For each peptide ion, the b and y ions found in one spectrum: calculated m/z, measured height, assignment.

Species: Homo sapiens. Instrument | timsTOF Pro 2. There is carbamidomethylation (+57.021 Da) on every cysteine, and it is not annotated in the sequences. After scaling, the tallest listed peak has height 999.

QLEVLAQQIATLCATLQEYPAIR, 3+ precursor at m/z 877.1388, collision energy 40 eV
359.240 124 y(3)
371.193 247 b(3)
456.293 999 y(4)
470.261 400 b(4)
583.345 485 b(5)
619.356 238 y(5)
654.382 970 b(6)
661.332 209 y(11)++
748.399 428 y(6)
782.441 238 b(7)
860.459 228 y(15)++
876.457 695 y(7)
910.499 438 b(8)
989.541 409 y(8)
1023.583 219 b(9)
1090.589 105 y(9)
1094.620 304 b(10)
1161.626 95 y(10)
1195.668 390 b(11)
1308.752 95 b(12)
1321.657 276 y(11)
1434.741 514 y(12)

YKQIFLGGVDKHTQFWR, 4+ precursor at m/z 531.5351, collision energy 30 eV
292.166 999 b(2)
420.224 860 b(3)
437.720 749 y(6)++
508.267 139 y(3)
533.308 347 b(4)
608.815 611 y(9)++
637.325 375 y(10)++
665.836 763 y(11)++
722.378 666 y(12)++
737.373 624 y(5)
874.432 153 y(6)
1002.527 721 y(7)

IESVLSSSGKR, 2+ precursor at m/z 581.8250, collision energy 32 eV
303.214 221 y(2)
330.166 263 b(3)
360.235 237 y(3)
429.234 147 b(4)
447.267 273 y(4)
534.299 452 y(5)
621.331 631 y(6)
716.383 442 b(7)
734.416 999 y(7)
833.484 53 y(8)
920.516 526 y(9)
988.531 305 b(10)
1049.559 53 y(10)

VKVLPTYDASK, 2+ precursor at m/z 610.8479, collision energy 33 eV
305.182 474 y(3)
327.239 503 b(3)
420.209 367 y(4)
440.323 611 b(4)
583.272 309 y(5)
684.320 72 y(6)
781.373 999 y(7)
894.457 424 y(8)
993.525 251 y(9)
1121.620 165 y(10)

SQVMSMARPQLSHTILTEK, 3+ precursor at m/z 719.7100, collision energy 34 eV
216.098 104 b(2)
315.166 567 b(3)
421.243 376 y(7)++
446.207 256 b(4)
446.212 583 b(8)++
490.287 911 y(4)
533.239 368 b(5)
603.371 623 y(5)
633.856 224 y(11)++
664.279 328 b(6)
704.419 200 y(6)
747.425 471 y(13)++
812.946 360 y(14)++
834.421 328 b(15)++
856.462 999 y(15)++
921.982 368 y(16)++
971.516 352 y(17)++
1266.705 200 y(11)
1316.645 168 b(12)

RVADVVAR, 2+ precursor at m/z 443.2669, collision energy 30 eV
246.156 929 y(2)
444.293 563 y(4)
541.309 999 b(5)
630.357 141 y(6)
729.425 929 y(7)

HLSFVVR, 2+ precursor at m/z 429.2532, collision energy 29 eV
251.150 380 b(2)
274.187 185 y(2)
338.182 54 b(3)
485.251 273 b(4)
520.324 151 y(4)
584.319 112 b(5)
607.356 999 y(5)
720.440 668 y(6)

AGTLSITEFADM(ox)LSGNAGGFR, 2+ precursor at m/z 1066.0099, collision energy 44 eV
230.114 259 b(3)
322.187 694 y(2)
343.198 611 b(4)
379.209 294 y(3)
430.230 811 b(5)
436.230 999 y(4)
507.267 235 y(5)
543.314 317 b(6)
644.361 259 b(7)
678.332 811 y(7)
765.364 494 y(8)
878.448 552 y(9)
991.509 129 b(10)
1025.483 129 y(10)
1106.536 129 b(11)
1140.510 376 y(11)
1211.547 635 y(12)
1358.616 118 y(13)
1453.688 118 b(14)
1487.658 129 y(14)
1588.706 458 y(15)

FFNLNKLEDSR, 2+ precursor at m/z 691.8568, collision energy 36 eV
262.151 567 y(2)
377.178 851 y(3)
409.187 999 b(3)
506.221 259 y(4)
619.305 333 y(5)
747.400 407 y(6)
764.409 308 b(6)
861.442 801 y(7)
877.493 136 b(7)
974.527 160 y(8)
1006.536 136 b(8)
1088.569 542 y(9)
1121.563 271 b(9)
1235.638 136 y(10)

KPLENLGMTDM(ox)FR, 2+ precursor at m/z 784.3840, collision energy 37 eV
339.239 999 b(3)
468.282 756 b(4)
469.223 295 y(3)
582.325 141 b(5)
584.250 307 y(4)
685.297 640 y(5)
695.409 679 b(6)
752.430 666 b(7)
873.359 371 y(7)
986.443 563 y(8)
1100.486 538 y(9)
1229.529 282 y(10)
1246.581 141 b(11)
1342.613 154 y(11)
1393.649 282 b(12)

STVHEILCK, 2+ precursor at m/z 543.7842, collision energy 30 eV
307.143 500 y(2)
420.228 552 y(3)
425.214 749 b(4)
533.312 276 y(4)
554.257 736 b(5)
662.354 999 y(5)
667.341 408 b(6)
780.425 302 b(7)
799.413 381 y(6)
898.482 158 y(7)
999.529 131 y(8)

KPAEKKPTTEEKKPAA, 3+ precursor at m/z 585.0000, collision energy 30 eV
386.240 658 y(4)
426.235 317 b(4)
536.288 999 y(10)++
554.330 560 b(5)
643.377 707 y(6)
684.380 950 b(12)++
812.949 268 y(15)++

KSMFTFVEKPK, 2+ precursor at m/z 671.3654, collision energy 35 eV
244.166 644 y(2)
347.175 999 b(3)
372.261 723 y(3)
494.243 815 b(4)
501.303 421 y(4)
595.291 145 b(5)
600.372 342 y(5)
742.359 394 b(6)
747.440 355 y(6)
841.428 302 b(7)
848.488 776 y(7)
970.470 355 b(8)
995.556 145 y(8)
1098.565 434 b(9)
1126.597 789 y(9)
1195.618 815 b(10)
1213.629 276 y(10)